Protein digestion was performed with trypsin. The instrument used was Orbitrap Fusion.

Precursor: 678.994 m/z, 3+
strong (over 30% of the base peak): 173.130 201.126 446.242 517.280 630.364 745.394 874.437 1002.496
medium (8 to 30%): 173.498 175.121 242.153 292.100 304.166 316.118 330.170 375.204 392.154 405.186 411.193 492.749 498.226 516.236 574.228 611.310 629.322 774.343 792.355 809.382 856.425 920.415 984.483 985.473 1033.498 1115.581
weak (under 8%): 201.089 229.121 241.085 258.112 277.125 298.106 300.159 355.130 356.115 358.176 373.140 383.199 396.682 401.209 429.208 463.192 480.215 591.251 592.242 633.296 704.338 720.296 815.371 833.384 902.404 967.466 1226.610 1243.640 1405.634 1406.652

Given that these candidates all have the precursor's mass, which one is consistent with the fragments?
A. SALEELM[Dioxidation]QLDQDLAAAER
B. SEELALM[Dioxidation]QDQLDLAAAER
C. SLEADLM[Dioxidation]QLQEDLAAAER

C; SLEADLM[Dioxidation]QLQEDLAAAER. Count of matched b and y ions: 9 for A, 8 for B and 20 for C.

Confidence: fairly confident
Peaks accounted for:
175.121,y1
304.166,y2
375.204,y3
446.242,y4
517.280,y5
630.364,y6
745.394,y7
874.437,y8
1002.496,y9
1115.581,y10
1243.640,y11
201.126,b2
330.170,b3
401.209,b4
516.236,b5
629.322,b6
792.355,b7
920.415,b8
1033.498,b9
1405.634,b12
358.176,y3-NH3
856.425,y8-H2O
984.483,y9-H2O
985.473,y9-NH3
492.749,y9-H2O++
1226.610,y11-NH3
809.382,y14-NH3++
383.199,b4-H2O
498.226,b5-H2O
611.310,b6-H2O
774.343,b7-H2O
902.404,b8-H2O
173.130,a2
201.089,int. EA
229.121,int. DL
242.153,int. QL
258.112,int. QE
277.125,int. LM[Dioxidation]
292.100,int. M[Dioxidation]Q
298.106,int. EAD-H2O
300.159,int. ADL
316.118,int. EAD
355.130,int. QED-H2O
373.140,int. QED
392.154,int. DLM[Dioxidation]
405.186,int. LM[Dioxidation]Q
463.192,int. ADLM[Dioxidation]